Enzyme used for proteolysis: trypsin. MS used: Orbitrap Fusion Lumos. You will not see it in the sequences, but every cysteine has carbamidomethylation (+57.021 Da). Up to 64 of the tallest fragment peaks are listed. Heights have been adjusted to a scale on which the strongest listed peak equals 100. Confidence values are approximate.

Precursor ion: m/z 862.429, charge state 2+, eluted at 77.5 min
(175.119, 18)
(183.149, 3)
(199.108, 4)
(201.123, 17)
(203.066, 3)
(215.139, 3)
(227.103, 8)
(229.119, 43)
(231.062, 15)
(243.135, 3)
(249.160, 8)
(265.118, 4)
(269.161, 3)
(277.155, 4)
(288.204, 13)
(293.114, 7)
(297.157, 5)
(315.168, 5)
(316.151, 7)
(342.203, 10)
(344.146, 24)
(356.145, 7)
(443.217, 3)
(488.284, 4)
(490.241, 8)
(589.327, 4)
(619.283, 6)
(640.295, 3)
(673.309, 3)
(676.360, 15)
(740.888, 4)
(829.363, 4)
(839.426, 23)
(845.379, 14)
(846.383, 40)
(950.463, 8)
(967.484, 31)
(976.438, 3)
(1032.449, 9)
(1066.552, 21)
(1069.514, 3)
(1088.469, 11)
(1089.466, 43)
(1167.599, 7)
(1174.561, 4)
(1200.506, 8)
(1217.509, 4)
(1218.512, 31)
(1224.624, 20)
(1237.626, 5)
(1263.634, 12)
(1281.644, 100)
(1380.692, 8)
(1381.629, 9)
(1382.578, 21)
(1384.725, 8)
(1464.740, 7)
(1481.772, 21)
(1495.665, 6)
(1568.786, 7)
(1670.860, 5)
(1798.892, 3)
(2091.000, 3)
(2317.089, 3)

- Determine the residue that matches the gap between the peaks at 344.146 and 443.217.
  The observed gap, 99.071, agrees with the residue mass of valine (V), 99.068.

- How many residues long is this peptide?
  16 residues.

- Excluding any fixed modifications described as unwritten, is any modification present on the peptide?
  No, there is none to report.

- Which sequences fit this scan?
  DDLVGGTVQYSTAEIR
Chance of being right: 99%
Alternative assignments: none

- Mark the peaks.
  [(175.119, "y1"), (201.123, "int. TV"), (203.066, "a2"), (215.139, "int. EI-CO"), (231.062, "b2"), (243.135, "int. EI"), (288.204, "y2"), (315.168, "int. VGGT"), (316.151, "a3"), (344.146, "b3"), (443.217, "b4"), (488.284, "y4"), (589.327, "y5"), (640.295, "b7-H2O"), (676.360, "y6"), (839.426, "y7"), (950.463, "y8-NH3"), (967.484, "y8"), (1066.552, "y9"), (1167.599, "y10"), (1224.624, "y11"), (1263.634, "y12-H2O"), (1281.644, "y12")]
Likely co-fragmented peptide: VELYEGGEPEEWER [z=2] - b2 229.119, b3 342.203, y3 490.241, y4 619.283, y6 845.379, y9 1088.469, y10 1217.509